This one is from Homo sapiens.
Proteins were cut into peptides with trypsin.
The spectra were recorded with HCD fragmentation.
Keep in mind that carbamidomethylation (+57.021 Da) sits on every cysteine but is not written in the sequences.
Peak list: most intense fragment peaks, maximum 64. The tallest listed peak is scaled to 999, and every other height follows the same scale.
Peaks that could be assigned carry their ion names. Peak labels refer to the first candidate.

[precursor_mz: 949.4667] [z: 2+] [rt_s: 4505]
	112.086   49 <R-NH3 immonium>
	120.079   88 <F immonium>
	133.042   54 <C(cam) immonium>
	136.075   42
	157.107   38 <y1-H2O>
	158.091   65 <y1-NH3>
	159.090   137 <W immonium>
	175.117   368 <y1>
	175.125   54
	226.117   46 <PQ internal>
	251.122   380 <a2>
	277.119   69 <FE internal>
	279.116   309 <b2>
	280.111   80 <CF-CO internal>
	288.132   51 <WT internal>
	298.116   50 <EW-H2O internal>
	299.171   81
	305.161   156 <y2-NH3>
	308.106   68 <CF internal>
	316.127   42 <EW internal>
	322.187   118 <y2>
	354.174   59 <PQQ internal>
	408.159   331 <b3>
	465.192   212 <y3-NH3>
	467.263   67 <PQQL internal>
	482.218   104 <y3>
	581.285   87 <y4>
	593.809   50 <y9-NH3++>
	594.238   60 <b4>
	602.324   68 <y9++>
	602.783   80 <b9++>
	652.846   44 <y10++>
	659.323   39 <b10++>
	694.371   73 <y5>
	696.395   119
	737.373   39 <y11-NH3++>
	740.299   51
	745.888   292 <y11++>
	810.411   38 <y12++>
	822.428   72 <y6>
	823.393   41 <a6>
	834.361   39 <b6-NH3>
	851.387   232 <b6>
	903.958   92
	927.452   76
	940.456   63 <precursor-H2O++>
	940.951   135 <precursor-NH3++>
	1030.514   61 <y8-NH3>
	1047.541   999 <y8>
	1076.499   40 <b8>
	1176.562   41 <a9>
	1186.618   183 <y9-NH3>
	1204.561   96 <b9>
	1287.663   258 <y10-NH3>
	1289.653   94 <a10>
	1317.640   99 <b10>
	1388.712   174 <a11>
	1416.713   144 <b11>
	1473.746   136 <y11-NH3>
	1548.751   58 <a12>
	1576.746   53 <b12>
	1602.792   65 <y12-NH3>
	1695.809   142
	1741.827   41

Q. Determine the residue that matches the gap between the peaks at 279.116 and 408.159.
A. The gap equals 129.043 and corresponds to glutamate (E), which has a residue mass of 129.043.

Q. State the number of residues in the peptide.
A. It contains 14 residues.

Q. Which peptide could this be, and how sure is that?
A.
  MFEWTRPQQLVCFR, 99%

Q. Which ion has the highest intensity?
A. The ion observed at m/z 1047.541 is y8. It represents the last 8 residues (PQQLVCFR), charge 1+.

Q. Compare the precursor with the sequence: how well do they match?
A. The m/z should be 949.4636 in theory, so the error is +3.2 ppm.

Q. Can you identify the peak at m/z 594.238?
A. m/z 594.238 is assigned as b4, that is, the first 4 residues (MFEW), charge 1+.